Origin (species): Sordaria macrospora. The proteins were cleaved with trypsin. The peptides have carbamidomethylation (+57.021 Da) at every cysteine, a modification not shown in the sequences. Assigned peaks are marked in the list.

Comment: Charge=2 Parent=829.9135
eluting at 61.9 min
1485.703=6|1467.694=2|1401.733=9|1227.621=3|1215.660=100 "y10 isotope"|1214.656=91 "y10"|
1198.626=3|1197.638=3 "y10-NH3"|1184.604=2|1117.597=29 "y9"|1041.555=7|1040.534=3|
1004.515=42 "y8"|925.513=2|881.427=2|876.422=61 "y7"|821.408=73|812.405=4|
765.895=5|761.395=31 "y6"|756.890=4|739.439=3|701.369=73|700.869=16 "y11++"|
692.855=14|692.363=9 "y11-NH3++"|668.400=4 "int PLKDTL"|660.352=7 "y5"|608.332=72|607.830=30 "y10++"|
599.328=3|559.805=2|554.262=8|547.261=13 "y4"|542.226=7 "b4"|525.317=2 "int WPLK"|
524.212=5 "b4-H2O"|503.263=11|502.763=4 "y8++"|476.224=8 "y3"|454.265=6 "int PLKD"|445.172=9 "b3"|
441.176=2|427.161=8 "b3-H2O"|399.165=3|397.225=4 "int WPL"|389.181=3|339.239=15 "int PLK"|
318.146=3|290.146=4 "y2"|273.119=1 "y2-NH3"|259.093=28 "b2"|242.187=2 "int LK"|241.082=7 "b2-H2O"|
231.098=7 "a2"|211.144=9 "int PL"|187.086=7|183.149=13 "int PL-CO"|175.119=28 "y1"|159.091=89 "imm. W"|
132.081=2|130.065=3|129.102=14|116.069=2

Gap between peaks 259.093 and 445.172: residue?
The two peaks differ by 186.079; this matches tryptophan (W), residue mass 186.079.

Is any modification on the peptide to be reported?
None to report.

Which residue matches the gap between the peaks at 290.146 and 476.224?
Observed 186.078, residue mass 186.079, matched to tryptophan (W).

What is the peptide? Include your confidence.
EEWPLKDTLAWDR (0.99)

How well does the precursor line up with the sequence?
The calculated m/z comes out at 829.9123, for an error of +1.5 ppm.